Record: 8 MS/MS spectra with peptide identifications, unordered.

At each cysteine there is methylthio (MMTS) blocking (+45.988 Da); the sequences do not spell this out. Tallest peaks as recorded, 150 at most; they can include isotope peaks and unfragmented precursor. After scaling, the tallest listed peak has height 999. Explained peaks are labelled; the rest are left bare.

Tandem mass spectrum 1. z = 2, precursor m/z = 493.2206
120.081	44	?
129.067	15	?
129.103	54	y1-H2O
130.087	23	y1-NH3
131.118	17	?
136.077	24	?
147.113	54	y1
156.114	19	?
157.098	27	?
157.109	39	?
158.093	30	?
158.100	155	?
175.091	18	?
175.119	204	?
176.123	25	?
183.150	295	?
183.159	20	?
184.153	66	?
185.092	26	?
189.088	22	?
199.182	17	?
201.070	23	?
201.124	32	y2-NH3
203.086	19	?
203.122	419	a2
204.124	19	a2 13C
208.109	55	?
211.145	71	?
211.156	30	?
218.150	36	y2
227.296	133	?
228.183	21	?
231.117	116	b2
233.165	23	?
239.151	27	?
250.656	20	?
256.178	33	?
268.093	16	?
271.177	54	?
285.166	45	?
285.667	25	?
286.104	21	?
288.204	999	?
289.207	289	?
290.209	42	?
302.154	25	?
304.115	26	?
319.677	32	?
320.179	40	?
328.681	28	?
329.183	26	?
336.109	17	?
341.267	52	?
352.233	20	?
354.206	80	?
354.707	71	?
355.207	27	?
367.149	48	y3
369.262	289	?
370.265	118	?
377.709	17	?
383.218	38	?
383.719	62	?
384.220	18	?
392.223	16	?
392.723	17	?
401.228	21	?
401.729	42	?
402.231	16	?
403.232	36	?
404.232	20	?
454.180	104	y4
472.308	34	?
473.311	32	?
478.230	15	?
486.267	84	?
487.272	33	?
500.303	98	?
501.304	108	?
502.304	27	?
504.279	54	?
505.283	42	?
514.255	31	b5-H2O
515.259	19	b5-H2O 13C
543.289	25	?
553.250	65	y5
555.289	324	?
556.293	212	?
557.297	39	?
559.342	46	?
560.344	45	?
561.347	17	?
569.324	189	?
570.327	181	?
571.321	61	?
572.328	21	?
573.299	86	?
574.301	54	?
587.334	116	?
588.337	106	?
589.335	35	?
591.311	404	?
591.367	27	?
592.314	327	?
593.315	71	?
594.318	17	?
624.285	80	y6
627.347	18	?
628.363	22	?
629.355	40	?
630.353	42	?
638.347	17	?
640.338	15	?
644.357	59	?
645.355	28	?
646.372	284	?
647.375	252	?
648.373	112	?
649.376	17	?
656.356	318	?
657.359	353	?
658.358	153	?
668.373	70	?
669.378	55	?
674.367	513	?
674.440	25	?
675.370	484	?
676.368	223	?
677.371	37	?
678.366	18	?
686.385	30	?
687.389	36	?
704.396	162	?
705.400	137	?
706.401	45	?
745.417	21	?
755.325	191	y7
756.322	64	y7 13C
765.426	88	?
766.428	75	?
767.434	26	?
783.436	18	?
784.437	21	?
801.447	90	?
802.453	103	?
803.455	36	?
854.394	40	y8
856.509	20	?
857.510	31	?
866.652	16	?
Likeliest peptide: MVMAVSCAK
Assignment confidence: 0.90
Competing matches: -
Mass error: +0.2 ppm; Intensity explained: 11%; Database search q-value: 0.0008; Residues whose order the peaks leave open: none

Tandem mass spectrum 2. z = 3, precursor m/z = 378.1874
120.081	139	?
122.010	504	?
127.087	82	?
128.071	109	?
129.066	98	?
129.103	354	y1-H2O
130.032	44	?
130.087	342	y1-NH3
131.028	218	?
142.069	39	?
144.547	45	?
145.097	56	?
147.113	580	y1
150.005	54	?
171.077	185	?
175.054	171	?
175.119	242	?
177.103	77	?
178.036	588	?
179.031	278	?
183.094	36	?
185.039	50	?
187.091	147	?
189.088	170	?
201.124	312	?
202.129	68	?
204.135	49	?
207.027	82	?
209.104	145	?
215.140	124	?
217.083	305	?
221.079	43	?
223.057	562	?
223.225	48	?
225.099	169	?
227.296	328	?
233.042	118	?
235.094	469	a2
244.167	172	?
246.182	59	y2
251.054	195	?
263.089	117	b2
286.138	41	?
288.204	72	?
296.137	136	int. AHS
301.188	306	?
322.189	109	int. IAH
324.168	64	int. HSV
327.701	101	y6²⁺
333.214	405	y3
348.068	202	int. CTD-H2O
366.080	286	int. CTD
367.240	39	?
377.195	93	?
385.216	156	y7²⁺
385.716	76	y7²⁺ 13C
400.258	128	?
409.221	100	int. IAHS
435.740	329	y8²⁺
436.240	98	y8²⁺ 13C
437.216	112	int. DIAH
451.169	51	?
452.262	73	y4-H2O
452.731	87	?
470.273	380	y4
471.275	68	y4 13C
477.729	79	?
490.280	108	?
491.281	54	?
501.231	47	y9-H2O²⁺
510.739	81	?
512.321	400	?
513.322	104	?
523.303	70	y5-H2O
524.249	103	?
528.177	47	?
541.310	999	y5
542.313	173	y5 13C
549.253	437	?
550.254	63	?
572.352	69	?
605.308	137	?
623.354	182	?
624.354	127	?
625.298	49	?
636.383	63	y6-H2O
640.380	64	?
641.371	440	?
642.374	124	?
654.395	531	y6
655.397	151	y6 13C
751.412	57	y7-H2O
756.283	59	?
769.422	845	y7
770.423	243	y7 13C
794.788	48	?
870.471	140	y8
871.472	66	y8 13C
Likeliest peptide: ICTDIAHSVK
Assignment confidence: 0.99
Competing matches: -
Mass error: -1.1 ppm; Intensity explained: 45%; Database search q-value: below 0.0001; Residues whose order the peaks leave open: I1-C2

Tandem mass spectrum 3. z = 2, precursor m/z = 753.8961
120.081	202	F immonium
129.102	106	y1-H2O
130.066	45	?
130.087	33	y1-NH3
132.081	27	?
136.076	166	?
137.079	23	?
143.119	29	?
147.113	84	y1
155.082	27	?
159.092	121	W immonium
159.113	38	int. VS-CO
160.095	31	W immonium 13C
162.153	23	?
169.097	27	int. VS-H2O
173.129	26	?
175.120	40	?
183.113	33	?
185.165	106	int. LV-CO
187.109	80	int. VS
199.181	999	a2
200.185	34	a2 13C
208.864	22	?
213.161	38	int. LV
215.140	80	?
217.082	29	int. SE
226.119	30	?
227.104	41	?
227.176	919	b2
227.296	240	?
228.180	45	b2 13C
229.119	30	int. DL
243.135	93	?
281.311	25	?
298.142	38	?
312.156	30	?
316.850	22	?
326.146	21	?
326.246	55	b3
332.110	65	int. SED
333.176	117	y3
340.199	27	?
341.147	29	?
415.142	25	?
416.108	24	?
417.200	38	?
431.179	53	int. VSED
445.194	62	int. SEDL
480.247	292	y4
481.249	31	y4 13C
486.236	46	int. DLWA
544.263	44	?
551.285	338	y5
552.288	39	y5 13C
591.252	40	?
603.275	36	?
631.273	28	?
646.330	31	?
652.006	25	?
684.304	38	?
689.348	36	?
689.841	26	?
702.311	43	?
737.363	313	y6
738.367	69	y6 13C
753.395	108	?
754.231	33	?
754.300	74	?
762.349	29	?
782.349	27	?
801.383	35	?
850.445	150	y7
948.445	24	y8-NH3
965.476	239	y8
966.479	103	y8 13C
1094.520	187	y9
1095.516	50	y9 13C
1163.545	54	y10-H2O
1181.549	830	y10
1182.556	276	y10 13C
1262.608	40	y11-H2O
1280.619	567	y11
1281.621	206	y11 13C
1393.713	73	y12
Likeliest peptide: LLVSEDLWAFGEK
Assignment confidence: 0.99
Competing matches: -
Mass error: +0.7 ppm; Intensity explained: 79%; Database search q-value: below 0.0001; Residues whose order the peaks leave open: G11-E12

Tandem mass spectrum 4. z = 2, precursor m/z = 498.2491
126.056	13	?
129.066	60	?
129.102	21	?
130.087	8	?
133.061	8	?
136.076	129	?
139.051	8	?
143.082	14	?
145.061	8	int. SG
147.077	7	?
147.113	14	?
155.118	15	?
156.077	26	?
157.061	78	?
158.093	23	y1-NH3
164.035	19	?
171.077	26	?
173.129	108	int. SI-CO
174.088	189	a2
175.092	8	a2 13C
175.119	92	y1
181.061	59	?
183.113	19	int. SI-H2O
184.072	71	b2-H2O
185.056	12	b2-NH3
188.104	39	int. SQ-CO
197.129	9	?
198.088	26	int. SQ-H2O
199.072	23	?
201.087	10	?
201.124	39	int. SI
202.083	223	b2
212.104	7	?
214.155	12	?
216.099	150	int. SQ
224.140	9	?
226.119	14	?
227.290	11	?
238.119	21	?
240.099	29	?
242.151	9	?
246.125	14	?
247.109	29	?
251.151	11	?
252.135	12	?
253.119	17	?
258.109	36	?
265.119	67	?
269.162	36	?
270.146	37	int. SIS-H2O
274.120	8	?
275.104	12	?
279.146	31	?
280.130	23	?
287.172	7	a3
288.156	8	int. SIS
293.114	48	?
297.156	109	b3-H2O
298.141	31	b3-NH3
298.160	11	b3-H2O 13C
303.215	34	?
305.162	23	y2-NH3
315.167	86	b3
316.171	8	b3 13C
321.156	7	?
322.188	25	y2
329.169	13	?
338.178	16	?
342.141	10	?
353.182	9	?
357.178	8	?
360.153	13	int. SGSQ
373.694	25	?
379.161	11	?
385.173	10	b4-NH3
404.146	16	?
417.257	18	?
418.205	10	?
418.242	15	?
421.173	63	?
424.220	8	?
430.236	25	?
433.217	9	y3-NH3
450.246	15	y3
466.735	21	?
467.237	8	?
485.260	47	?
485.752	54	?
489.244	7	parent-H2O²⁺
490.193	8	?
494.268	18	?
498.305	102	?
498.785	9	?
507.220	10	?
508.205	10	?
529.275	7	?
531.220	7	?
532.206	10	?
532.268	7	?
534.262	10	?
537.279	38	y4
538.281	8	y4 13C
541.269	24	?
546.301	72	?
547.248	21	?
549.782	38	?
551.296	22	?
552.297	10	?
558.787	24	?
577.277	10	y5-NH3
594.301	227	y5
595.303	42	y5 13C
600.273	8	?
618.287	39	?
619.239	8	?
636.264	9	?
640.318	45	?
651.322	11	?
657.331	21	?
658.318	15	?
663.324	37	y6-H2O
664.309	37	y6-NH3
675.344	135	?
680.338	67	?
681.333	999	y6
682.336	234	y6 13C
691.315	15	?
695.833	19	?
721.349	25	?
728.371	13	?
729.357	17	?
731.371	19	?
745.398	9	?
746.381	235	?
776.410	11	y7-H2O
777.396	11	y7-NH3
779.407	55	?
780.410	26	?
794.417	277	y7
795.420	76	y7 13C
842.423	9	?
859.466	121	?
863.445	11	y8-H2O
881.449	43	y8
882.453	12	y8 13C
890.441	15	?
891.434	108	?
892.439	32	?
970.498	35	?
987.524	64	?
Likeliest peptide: NSISGSQFR
Assignment confidence: 0.99
Competing matches: -
Mass error: +0.4 ppm; Intensity explained: 54%; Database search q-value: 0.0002; Residues whose order the peaks leave open: none

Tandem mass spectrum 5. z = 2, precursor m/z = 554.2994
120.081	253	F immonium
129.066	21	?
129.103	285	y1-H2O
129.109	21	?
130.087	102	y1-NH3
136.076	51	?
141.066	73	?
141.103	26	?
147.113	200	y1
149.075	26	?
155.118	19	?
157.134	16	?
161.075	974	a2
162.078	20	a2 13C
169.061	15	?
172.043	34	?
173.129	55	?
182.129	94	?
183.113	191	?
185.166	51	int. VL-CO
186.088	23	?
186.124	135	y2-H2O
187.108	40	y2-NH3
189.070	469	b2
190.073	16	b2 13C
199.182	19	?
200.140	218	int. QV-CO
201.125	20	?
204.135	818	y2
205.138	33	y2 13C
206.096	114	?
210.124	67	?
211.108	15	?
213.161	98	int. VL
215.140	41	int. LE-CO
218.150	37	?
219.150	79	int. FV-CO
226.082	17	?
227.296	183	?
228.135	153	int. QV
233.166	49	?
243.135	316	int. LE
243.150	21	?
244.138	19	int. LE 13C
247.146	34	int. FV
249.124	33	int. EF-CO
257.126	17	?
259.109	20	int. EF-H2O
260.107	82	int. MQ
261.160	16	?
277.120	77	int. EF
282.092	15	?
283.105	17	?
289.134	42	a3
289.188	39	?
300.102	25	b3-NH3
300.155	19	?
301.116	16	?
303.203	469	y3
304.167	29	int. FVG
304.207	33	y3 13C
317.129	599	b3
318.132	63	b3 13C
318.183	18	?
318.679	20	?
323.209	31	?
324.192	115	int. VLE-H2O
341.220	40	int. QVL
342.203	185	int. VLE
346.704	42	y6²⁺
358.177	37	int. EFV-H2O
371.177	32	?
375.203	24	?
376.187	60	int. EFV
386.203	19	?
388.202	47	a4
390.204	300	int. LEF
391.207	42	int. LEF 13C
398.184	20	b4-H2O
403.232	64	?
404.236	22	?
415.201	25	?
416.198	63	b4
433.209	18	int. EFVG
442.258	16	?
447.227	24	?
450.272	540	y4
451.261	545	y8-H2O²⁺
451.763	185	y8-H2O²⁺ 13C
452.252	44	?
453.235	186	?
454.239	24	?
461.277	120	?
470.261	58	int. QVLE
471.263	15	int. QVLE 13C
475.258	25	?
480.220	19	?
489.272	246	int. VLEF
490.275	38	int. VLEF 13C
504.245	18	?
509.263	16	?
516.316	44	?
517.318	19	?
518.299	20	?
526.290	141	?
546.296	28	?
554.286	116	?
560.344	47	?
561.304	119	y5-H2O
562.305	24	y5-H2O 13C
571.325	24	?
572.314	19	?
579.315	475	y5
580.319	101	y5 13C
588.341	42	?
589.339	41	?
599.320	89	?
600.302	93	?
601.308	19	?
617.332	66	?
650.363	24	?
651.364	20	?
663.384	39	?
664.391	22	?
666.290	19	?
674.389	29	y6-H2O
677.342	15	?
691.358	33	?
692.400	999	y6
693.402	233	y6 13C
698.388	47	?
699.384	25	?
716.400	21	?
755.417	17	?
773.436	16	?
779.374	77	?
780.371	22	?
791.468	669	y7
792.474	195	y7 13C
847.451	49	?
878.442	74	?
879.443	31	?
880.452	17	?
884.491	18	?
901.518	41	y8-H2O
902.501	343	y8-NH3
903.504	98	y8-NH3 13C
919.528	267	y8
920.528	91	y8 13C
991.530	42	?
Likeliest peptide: GMQVLEFVGK
Assignment confidence: 0.99
Competing matches: -
Mass error: +4.4 ppm; Intensity explained: 77%; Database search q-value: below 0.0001; Residues whose order the peaks leave open: G1-M2

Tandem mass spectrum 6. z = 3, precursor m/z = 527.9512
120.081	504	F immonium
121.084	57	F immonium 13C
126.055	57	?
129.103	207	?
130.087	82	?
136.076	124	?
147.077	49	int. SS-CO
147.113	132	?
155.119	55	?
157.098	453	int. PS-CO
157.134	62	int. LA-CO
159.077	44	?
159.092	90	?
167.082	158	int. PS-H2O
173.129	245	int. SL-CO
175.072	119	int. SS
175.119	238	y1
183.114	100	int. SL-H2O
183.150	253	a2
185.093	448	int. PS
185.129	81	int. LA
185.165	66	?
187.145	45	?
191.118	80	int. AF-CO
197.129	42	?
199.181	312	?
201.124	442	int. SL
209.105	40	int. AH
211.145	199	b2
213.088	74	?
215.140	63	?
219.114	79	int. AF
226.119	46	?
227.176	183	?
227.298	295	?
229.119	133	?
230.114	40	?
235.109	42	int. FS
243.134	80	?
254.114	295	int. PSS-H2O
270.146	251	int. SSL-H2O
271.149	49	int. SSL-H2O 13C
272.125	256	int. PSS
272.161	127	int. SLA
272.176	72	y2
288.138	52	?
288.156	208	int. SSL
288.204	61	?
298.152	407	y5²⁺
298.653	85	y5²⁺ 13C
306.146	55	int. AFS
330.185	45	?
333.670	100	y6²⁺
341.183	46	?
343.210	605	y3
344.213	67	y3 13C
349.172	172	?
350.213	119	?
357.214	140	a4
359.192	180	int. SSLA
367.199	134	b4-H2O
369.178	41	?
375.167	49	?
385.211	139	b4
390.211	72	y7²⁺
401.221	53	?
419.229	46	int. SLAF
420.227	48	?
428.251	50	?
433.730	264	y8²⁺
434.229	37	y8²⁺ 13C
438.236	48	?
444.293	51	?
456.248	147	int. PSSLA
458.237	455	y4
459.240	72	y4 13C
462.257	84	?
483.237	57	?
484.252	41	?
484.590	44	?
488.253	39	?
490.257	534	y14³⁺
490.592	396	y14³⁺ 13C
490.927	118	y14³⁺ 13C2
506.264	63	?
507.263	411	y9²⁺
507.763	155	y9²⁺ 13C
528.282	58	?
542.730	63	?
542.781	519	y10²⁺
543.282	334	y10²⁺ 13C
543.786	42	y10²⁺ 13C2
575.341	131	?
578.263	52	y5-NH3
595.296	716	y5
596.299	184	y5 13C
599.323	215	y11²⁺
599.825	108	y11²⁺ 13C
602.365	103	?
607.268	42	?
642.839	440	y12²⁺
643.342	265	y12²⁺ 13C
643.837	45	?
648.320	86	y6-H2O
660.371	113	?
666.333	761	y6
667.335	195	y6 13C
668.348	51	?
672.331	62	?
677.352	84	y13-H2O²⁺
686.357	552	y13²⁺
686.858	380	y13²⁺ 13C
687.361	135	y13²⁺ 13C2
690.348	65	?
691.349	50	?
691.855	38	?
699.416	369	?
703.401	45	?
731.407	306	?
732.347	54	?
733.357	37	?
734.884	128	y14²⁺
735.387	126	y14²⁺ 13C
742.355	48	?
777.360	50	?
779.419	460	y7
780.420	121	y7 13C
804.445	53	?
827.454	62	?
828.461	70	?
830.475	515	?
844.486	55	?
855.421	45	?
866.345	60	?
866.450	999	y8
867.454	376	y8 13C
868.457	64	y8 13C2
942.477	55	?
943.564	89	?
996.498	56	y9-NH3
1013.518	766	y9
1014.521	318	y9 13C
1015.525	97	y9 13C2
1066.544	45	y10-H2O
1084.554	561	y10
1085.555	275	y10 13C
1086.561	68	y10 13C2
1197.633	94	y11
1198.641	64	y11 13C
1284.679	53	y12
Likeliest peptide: IPSSLAFSLAHDAPR
Assignment confidence: 0.99
Competing matches: -
Mass error: +0.4 ppm; Intensity explained: 76%; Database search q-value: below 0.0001; Residues whose order the peaks leave open: none

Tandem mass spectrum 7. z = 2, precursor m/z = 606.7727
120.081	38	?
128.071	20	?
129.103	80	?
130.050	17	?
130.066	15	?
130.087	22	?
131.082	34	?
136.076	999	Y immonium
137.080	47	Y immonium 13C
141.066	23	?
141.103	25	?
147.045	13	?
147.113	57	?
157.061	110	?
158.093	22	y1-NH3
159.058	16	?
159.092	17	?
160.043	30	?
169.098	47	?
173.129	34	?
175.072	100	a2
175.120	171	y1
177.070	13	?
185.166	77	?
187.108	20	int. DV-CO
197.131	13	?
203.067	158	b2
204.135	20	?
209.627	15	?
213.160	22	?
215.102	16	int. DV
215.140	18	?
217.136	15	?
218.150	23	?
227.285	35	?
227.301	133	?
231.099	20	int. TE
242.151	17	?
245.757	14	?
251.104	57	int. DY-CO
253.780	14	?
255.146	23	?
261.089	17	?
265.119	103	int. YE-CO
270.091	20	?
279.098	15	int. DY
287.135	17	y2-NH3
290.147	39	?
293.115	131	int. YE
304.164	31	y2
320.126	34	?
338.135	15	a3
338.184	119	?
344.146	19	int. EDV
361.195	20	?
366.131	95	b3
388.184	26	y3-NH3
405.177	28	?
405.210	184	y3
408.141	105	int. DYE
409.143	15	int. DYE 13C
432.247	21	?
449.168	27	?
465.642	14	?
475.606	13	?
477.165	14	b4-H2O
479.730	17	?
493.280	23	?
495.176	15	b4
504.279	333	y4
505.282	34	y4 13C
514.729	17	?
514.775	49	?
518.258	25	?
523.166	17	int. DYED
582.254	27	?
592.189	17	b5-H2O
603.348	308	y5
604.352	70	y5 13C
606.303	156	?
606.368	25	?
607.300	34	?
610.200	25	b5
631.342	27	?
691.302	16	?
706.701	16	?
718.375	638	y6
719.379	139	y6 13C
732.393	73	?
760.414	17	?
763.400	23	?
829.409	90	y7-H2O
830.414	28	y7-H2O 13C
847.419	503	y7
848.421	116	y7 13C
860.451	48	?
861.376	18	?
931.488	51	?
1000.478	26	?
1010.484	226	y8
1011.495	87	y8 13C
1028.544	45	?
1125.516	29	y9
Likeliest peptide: SDYEDVVTER
Assignment confidence: 0.99
Competing matches: -
Mass error: +0.2 ppm; Intensity explained: 70%; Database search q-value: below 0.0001; Residues whose order the peaks leave open: none

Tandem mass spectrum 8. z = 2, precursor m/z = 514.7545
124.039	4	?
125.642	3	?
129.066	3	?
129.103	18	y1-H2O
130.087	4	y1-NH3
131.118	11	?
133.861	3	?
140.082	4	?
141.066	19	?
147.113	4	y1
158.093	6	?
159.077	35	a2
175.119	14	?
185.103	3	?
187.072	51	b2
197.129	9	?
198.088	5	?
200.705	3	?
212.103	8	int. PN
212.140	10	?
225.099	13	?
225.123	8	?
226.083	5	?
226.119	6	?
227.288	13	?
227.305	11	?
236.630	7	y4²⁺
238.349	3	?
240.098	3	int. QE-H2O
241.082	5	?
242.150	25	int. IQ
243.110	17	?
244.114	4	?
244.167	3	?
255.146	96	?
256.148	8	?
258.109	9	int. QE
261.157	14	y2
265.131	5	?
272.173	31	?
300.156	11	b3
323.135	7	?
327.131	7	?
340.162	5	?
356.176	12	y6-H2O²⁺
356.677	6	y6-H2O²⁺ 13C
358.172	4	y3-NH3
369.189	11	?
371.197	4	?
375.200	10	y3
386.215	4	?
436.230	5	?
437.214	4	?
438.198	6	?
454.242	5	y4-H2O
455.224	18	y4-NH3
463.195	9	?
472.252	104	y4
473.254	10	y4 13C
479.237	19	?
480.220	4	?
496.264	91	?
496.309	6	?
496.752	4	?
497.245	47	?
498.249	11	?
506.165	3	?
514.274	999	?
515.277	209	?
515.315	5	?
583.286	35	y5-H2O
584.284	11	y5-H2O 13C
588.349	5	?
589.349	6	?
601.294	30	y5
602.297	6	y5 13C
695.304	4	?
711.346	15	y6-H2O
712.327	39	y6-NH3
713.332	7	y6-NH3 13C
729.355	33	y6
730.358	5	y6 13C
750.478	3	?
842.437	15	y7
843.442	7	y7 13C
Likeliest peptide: GEIQEPNNK
Assignment confidence: 0.99
Competing matches: -
Mass error: +1.0 ppm; Intensity explained: 24%; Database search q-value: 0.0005; Residues whose order the peaks leave open: G1-E2

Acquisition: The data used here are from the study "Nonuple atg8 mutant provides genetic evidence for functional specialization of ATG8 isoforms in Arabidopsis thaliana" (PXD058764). The origin of the sample is Arabidopsis thaliana. The study tests whether the nine ATG8 isoforms of Arabidopsis thaliana have specialised functions, using a nonuple atg8 mutant complemented with single isoforms. Proximity labelling proteomics (TurboID fused to ATG8A or ATG8H, with TurboID alone as control) in seedlings under nitrogen starvation or control medium identifies isoform-specific interactors. The sample: strain: Col-0; material: seedlings, 7-day-old; extract: streptavidin pull-down of biotinylated proteins, on-bead trypsin digest. Digestion of the proteins employed trypsin. Measured on Orbitrap Exploris 480 (HCD).